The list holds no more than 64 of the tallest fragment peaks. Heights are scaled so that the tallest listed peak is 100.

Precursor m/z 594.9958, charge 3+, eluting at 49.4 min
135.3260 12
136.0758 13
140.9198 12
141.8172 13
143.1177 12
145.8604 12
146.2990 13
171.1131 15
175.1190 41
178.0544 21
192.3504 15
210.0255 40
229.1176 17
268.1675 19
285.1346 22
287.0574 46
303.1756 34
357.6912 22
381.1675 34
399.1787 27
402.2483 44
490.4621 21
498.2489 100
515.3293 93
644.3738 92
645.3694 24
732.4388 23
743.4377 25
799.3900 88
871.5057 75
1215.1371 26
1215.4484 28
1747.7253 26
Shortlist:
#1 HFNVPFGLGAVELVAGR (high)
Modified residues: none
Chemical formula: C83H127N23O21
Observed mass: 1781.966 Da
Order not shown by the fragments: H1-F2, P5-G7, G9-A10, A15-G16
Ion assignments:
143.1177,int. GL-CO
171.1131,int. GL
175.1190,y1+
229.1176,int. VE
285.1346,b2+
303.1756,y3+
381.1675,b3-H2O+
399.1787,b3+
402.2483,y4+
498.2489,b4+
515.3293,y5+
644.3738,y6+
743.4377,y7+
799.3900,b7+
871.5057,y9+

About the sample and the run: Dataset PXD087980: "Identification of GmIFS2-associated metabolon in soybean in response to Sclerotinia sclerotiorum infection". The biological material was derived from Glycine max. Stem protein extract; anti-GFP magnetic bead co-IP; on-bead trypsin digestion; HLB cleanup; Easy-nLC 1000 C18 nano-LC, 150 min gradient; Q Exactive top-10 DDA, m/z 300–2000. Digested with trypsin. Note that the instrument was Q Exactive.